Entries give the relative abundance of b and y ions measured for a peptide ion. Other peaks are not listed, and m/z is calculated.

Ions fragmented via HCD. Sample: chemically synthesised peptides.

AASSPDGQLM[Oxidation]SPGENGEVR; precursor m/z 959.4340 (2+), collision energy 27
1743.7490 = 2 (b18)
1601.7224 = 17 (y15)
1504.6697 = 4 (y14)
1389.6427 = 12 (y13)
1344.5736 = 2 (b14)
1332.6212 = 5 (y12)
1204.5626 = 30 (y11)
1091.4786 = 32 (y10)
1061.4568 = 12 (b11)
974.4247 = 11 (b10)
944.4432 = 59 (y9)
888.3969 = 15 (y17++)
857.4112 = 75 (y8)
844.8809 = 29 (y16++)
827.3893 = 13 (b9)
801.3649 = 100 (y15++)
760.3584 = 6 (y7)
752.8384 = 2 (y14++)
714.3053 = 9 (b8)
703.3369 = 4 (y6)
695.3250 = 2 (y13++)
586.2467 = 2 (b7)
574.2944 = 13 (y5)
529.2253 = 7 (b6)
460.2514 = 12 (y4)
414.1983 = 1 (b5)
403.2299 = 2 (y3)
317.1456 = 6 (b4)
274.1874 = 12 (y2)
230.1135 = 3 (b3)
175.1190 = 12 (y1)
143.0815 = 5 (b2)

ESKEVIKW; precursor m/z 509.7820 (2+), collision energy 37
889.5142 = 4 (y7)
814.4669 = 10 (b7)
802.4822 = 7 (y6)
686.3719 = 12 (b6)
674.3872 = 21 (y5)
573.2878 = 44 (b5)
474.2195 = 45 (b4)
446.2762 = 15 (y3)
445.2607 = 10 (y7++)
407.7371 = 9 (b7++)
401.7447 = 7 (y6++)
345.1768 = 15 (b3)
333.1921 = 99 (y2)
217.0819 = 5 (b2)
205.0972 = 100 (y1)

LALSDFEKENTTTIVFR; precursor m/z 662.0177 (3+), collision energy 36
1484.7744 = 1 (y12)
1337.7059 = 14 (y11)
1208.6633 = 39 (y10)
1080.5684 = 100 (y9)
1033.5200 = 1 (b9)
951.5258 = 77 (y8)
935.9809 = 10 (y16++)
900.4623 = 14 (y15++)
843.9203 = 25 (y14++)
837.4828 = 34 (y7)
800.4043 = 8 (y13++)
742.8908 = 13 (y12++)
736.4352 = 47 (y6)
669.3566 = 8 (y11++)
635.3875 = 54 (y5)
604.8353 = 28 (y10++)
534.3398 = 32 (y4)
421.2558 = 38 (y3)
385.2445 = 4 (b4)
322.1874 = 22 (y2)
298.2125 = 6 (b3)
185.1284 = 100 (b2)
175.1190 = 24 (y1)

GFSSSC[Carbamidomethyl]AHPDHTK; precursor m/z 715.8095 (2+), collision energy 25
1052.4578 = 17 (y9)
1046.3997 = 33 (b10)
834.3199 = 83 (b8)
734.3580 = 33 (y6)
642.7567 = 33 (b12++)
613.7646 = 67 (y11++)
597.2991 = 100 (y5)
570.2485 = 33 (y10++)
385.2194 = 33 (y3)
248.1605 = 17 (y2)

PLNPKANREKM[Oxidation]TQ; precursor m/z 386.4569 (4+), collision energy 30
993.4782 = 4 (y8)
666.8381 = 7 (y11++)
609.8166 = 68 (y10++)
574.8304 = 20 (b10++)
561.2902 = 17 (y9++)
510.7829 = 9 (b9++)
497.2427 = 51 (y8++)
482.5892 = 20 (y12+++)
466.2504 = 18 (b12+++)
461.7242 = 4 (y7++)
432.5678 = 9 (b11+++)
422.2398 = 18 (b4)
406.8802 = 32 (y10+++)
395.1595 = 2 (y3)
383.5560 = 23 (b10+++)
340.8577 = 10 (b9+++)
325.1870 = 100 (b3)
311.1896 = 4 (b6++)
297.8435 = 3 (b8+++)
275.6710 = 9 (b5++)
248.1241 = 23 (y2)
211.1441 = 72 (b2)
147.0764 = 64 (y1)

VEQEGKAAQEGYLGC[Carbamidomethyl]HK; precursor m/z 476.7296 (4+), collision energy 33
1233.5681 = 2 (y11)
1162.5310 = 3 (y10)
1127.5327 = 3 (b11)
1091.4939 = 2 (y9)
963.4353 = 16 (y8)
834.3927 = 36 (y7)
813.4101 = 2 (b8)
777.3712 = 19 (y6)
774.3672 = 9 (y14++)
709.8459 = 10 (y13++)
681.3351 = 2 (y12++)
617.2877 = 6 (y11++)
614.3079 = 66 (y5)
581.7691 = 3 (y10++)
546.2505 = 2 (y9++)
501.2238 = 100 (y4)
486.2195 = 7 (b4)
482.2213 = 3 (y8++)
473.5663 = 2 (y13+++)
471.2380 = 2 (b9++)
444.2024 = 11 (y3)
417.7000 = 8 (y7++)
389.1892 = 6 (y6++)
357.1768 = 6 (b3)
307.6576 = 18 (y5++)
284.1717 = 27 (y2)
251.1156 = 4 (y4++)
229.1183 = 28 (b2)
147.1128 = 8 (y1)

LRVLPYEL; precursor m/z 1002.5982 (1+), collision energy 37
889.5142 = 100 (y7)
871.5036 = 7 (b7)
742.4610 = 4 (b6)
634.3447 = 6 (y5)
521.2606 = 29 (y4)
482.3449 = 15 (b4)
424.2078 = 6 (y3)
369.2609 = 15 (b3)
270.1924 = 33 (b2)

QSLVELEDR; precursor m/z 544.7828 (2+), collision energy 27
960.4996 = 9 (y8)
873.4677 = 27 (y7)
760.3835 = 43 (y6)
661.3151 = 100 (y5)
532.2725 = 52 (y4)
437.2375 = 2 (y7++)
428.2504 = 4 (b4)
419.1885 = 22 (y3)
380.6954 = 7 (y6++)
329.1819 = 14 (b3)
290.1459 = 16 (y2)
216.0979 = 17 (b2)
175.1190 = 11 (y1)

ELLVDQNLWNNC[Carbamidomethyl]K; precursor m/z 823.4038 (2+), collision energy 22
1499.6947 = 2 (b12)
1403.6736 = 13 (y11)
1339.6641 = 3 (b11)
1290.5896 = 50 (y10)
1225.6212 = 4 (b10)
1191.5211 = 100 (y9)
1111.5782 = 9 (b9)
1076.4941 = 23 (y8)
948.4356 = 30 (y7)
925.4989 = 16 (b8)
834.3927 = 24 (y6)
812.4149 = 6 (b7)
758.8824 = 2 (y12++)
721.3086 = 59 (y5)
702.3405 = 44 (y11++)
698.3719 = 6 (b6)
645.7984 = 15 (y10++)
596.2642 = 5 (y9++)
570.3134 = 10 (b5)
538.7507 = 1 (y8++)
535.2293 = 47 (y4)
455.2864 = 21 (b4)
421.1864 = 20 (y3)
356.2180 = 51 (b3)
307.1435 = 15 (y2)
243.1339 = 38 (b2)
147.1128 = 6 (y1)

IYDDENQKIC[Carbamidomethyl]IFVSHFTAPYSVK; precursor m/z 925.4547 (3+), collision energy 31
1392.6464 = 12 (b11)
1382.7103 = 30 (y12)
1279.5624 = 22 (b10)
1249.6046 = 17 (y21++)
1235.6418 = 38 (y11)
1136.5735 = 64 (y10)
1119.5317 = 25 (b9)
1091.5173 = 17 (b18++)
1049.5415 = 34 (y9)
1006.4476 = 10 (b8)
949.0057 = 19 (y16++)
912.4825 = 85 (y8)
884.9582 = 16 (y15++)
878.3527 = 15 (b7)
828.4161 = 27 (y14++)
765.4141 = 72 (y7)
691.8588 = 19 (y12++)
664.3665 = 34 (y6)
640.2848 = 11 (b10++)
636.2512 = 10 (b5)
618.3246 = 16 (y11++)
593.3293 = 100 (y5)
568.7904 = 33 (y10++)
525.2744 = 37 (y9++)
496.2766 = 10 (y4)
333.2133 = 28 (y3)
277.1547 = 42 (b2)
246.1812 = 25 (y2)
147.1128 = 58 (y1)

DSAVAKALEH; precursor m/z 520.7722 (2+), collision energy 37
885.4677 = 3 (b9)
838.4781 = 8 (y8)
767.4410 = 20 (y7)
756.4250 = 4 (b8)
668.3726 = 67 (y6)
643.3409 = 10 (b7)
597.3355 = 29 (y5)
572.3038 = 2 (b6)
469.2405 = 37 (y4)
463.2587 = 8 (y9++)
444.2089 = 7 (b5)
419.7427 = 12 (y8++)
398.2034 = 21 (y3)
384.2242 = 12 (y7++)
373.1718 = 17 (b4)
334.6899 = 10 (y6++)
299.1714 = 6 (y5++)
285.1194 = 26 (y2)
274.1034 = 47 (b3)
203.0663 = 29 (b2)
156.0768 = 100 (y1)

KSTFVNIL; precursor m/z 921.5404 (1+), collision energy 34
790.4457 = 60 (b7)
677.3617 = 47 (b6)
563.3188 = 100 (b5)
464.2504 = 37 (b4)
359.2289 = 3 (y3)
317.1819 = 14 (b3)
245.1860 = 5 (y2)
216.1343 = 15 (b2)